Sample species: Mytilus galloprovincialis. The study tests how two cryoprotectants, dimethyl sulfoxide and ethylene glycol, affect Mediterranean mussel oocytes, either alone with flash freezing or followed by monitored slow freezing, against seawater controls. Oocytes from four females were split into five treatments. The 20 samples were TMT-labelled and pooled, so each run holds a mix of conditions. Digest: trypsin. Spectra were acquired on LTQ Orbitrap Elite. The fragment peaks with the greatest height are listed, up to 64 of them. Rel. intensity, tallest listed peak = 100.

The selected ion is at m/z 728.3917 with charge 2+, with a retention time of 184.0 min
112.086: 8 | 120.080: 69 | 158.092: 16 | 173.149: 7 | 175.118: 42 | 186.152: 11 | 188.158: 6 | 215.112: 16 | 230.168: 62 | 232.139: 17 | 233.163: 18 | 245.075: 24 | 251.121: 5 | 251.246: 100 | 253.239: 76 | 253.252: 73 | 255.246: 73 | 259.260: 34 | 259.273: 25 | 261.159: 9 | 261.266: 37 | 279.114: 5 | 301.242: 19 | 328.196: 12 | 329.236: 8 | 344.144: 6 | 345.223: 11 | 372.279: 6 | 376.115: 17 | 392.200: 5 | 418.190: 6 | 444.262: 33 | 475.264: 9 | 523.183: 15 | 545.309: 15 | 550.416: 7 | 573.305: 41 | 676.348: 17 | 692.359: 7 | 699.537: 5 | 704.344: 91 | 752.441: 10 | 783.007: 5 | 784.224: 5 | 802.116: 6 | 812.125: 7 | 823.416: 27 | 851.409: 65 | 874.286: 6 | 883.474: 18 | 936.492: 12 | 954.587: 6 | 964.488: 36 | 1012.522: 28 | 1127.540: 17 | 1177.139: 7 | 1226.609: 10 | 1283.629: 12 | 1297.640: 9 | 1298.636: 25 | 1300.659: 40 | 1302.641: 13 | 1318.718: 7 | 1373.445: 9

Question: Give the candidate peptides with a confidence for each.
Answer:
#1 [TMT6plex]-VDEMFLFLGR | 0.99

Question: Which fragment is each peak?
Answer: {"704.344": "b4", "120.080": "immonium F", "851.409": "b5", "230.168": "intact tag", "175.118": "y1", "573.305": "b3", "964.488": "b6", "444.262": "b2", "1012.522": "y8", "823.416": "a5", "301.242": "a1", "883.474": "y7", "1127.540": "y9", "376.115": "DEM internal", "676.348": "a4", "232.139": "y2", "215.112": "y2-NH3", "158.092": "y1-NH3", "523.183": "DEMF internal", "545.309": "a3", "328.196": "y3-NH3", "345.223": "y3", "752.441": "y6", "475.264": "y4-NH3", "112.086": "immonium R-NH3", "329.236": "b1", "392.200": "MFL internal"}